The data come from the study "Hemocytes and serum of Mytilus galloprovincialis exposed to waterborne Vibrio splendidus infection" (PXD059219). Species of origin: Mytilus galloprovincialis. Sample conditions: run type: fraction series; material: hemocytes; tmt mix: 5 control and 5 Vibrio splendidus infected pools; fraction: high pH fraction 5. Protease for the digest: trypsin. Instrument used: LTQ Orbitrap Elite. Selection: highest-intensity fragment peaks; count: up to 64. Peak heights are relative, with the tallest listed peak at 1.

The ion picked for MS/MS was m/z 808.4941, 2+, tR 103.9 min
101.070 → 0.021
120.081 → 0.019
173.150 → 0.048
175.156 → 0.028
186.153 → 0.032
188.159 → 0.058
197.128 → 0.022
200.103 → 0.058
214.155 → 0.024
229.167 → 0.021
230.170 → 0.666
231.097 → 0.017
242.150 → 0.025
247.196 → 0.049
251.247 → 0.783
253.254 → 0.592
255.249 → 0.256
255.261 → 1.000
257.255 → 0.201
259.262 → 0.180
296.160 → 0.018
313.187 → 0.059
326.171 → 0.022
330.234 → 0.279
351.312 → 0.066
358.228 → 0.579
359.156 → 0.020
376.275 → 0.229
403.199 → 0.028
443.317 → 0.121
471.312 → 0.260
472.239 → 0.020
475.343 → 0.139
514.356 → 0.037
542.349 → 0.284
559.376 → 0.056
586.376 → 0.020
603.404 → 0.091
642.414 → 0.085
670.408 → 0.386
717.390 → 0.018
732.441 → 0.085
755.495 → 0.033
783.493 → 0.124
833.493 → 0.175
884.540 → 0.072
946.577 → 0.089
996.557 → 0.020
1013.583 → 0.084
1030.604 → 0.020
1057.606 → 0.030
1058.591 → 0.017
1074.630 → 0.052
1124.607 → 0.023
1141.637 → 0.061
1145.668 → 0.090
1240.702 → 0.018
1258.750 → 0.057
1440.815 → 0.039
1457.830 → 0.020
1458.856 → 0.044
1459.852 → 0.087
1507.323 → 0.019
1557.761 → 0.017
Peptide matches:
  [TMT6plex]-QIAQITEQVK[TMT6plex] (prob. 99%)
Modified residues: a TMT 6/10/11-plex tag on the N-terminus and a TMT 6/10/11-plex tag on K10 | Bonds covered: 9 of 9 | Protein's organism: Mytilus galloprovincialis | Residues whose order the peaks leave open: none
Peak assignments: 376.275 [y1], 475.343 [y2], 603.404 [y3], 732.441 [y4], 833.493 [y5], 946.577 [y6], 1074.630 [y7], 1145.668 [y8], 1258.750 [y9], 358.228 [b1], 471.312 [b2], 542.349 [b3], 670.408 [b4], 783.493 [b5], 884.540 [b6], 1013.583 [b7], 1141.637 [b8], 1240.702 [b9], 586.376 [y3-NH3], 1057.606 [y7-NH3], 996.557 [b7-NH3], 1124.607 [b8-NH3], 330.234 [a1], 443.317 [a2], 514.356 [a3], 642.414 [a4], 755.495 [a5], 200.103 [int. AQ], 214.155 [int. QI-CO], 231.097 [int. TE], 242.150 [int. QI], 313.187 [int. IAQ], 359.156 [int. TEQ], 472.239 [int. QITE], 101.070 [immonium Q], 230.170 [tag ion]